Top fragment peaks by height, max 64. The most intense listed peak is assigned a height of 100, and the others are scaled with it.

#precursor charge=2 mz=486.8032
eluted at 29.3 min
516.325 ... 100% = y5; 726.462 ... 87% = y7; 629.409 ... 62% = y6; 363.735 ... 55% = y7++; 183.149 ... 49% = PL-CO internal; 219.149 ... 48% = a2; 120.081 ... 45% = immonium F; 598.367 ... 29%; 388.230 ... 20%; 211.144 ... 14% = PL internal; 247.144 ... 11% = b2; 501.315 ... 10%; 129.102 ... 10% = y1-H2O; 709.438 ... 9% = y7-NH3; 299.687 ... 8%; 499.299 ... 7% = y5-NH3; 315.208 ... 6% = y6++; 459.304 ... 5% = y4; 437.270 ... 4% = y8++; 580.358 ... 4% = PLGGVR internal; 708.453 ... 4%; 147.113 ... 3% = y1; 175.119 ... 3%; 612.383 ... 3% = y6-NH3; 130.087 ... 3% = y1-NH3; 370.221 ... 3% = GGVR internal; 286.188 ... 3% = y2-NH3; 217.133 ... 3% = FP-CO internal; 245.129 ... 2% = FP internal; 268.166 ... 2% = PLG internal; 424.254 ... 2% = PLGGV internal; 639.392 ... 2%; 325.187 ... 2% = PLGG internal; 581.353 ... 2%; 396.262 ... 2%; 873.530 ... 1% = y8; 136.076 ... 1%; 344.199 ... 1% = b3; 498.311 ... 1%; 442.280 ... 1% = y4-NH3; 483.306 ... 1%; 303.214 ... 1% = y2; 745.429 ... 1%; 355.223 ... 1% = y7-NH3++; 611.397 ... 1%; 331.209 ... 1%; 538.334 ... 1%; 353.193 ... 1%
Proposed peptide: VFPLGGVRK
Conf.: very strong, 99%
Other contenders: none in contention
Chemical formula: C46H77N13O10
Error: +0.2 ppm
Bonds covered: 7 of 8
Order not fixed by the main ion series: G6-V7

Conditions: Experimental condition: run type: standard. Fragmented by HCD. The peptides are synthetic standards.